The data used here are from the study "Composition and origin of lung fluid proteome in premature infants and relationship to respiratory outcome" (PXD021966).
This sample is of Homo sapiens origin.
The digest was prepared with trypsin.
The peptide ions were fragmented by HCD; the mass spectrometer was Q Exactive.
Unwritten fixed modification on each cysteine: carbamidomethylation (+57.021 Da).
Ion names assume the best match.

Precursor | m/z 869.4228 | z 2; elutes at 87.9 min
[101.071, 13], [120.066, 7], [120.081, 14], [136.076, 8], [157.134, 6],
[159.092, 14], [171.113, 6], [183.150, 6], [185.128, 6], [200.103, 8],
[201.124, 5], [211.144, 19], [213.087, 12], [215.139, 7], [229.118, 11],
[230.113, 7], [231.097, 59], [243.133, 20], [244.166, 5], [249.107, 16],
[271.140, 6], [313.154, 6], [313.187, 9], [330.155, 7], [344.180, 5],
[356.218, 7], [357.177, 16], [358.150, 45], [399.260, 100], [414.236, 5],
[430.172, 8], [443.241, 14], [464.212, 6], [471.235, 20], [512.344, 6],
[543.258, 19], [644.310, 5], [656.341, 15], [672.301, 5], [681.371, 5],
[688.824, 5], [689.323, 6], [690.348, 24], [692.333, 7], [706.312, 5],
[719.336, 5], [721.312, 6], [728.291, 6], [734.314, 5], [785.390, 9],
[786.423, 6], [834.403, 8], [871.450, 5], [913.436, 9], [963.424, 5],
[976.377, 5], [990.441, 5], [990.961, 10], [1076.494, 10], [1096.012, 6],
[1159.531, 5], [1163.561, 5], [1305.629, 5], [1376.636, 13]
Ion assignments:
ion	m/z
y(2)-H2O	231.097
b(4)	543.258
y(2)	249.107
b(3)	357.177
b(5)	656.341
imm. W	159.092
b(11)	1376.636
imm. Q	101.071
b(2)	229.118
b(8)	1076.494
b(7)	913.436
internal QAI	313.187
b(6)	785.390
imm. Y	136.076
internal DQW	430.172
y(1)	120.066
internal YTQA	464.212
y(3)-H2O	344.180
b(9)-H2O	1159.531
b(10)	1305.629
a(2)	201.124
internal TQAI	414.236
Candidate peptides: {"IDQWLEQYTQAIET": "99%"}
Formula: C78H116N18O27
Theoretical neutral mass: 1736.8257 Da
Intensity explained: 36%
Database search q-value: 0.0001
Protein match: Lymphocyte-specific protein 1 (LSP1, P33241)
Position in protein: 227-240
Organism: Homo sapiens
Measured neutral mass: 1736.831 Da